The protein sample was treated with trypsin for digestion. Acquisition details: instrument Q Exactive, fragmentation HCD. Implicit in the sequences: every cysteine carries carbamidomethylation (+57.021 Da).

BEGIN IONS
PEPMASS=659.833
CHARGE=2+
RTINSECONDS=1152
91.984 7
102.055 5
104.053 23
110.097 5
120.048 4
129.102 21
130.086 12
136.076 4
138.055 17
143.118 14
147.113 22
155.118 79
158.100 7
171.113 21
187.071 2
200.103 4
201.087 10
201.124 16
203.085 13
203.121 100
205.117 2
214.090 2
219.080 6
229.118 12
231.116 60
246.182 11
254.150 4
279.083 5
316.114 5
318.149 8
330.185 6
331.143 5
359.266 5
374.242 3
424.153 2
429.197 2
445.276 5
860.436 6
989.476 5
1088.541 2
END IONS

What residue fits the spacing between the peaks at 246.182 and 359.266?
The interval measures 113.084 and matches leucine or isoleucine (L/I), residue mass 113.084.

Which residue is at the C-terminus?
Lysine [K].

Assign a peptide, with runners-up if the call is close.
VMVEGEDAELVK
Estimated confidence: 99%
Other candidates: -

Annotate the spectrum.
* 102.055 = Imm-E
* 104.053 = Imm-M
* 129.102 = y1-H2O+
* 130.086 = y1-NH3+
* 147.113 = y1+
* 187.071 = internal-EG
* 201.087 = internal-AE
* 201.124 = internal-VE-CO
* 203.121 = a2+
* 229.118 = internal-VE
* 231.116 = b2+
* 246.182 = y2+
* 316.114 = internal-EGE
* 330.185 = b3+
* 359.266 = y3+
* 429.197 = internal-DAEL
* 860.436 = y8+
* 989.476 = y9+
* 1088.541 = y10+

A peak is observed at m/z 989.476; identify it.
The peak at m/z 989.476 is the ion y9+, which here means the last 9 residues (EGEDAELVK), charge 1+.

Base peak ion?
The peak at m/z 203.121 is the ion a2+, which here means the first 2 residues (VM), charge 1+, minus CO.

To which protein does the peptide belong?
Phosphoglucosamine mutase (glmM, A0A289G9L4), residues 421 to 432.

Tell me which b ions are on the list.
b2 and b3.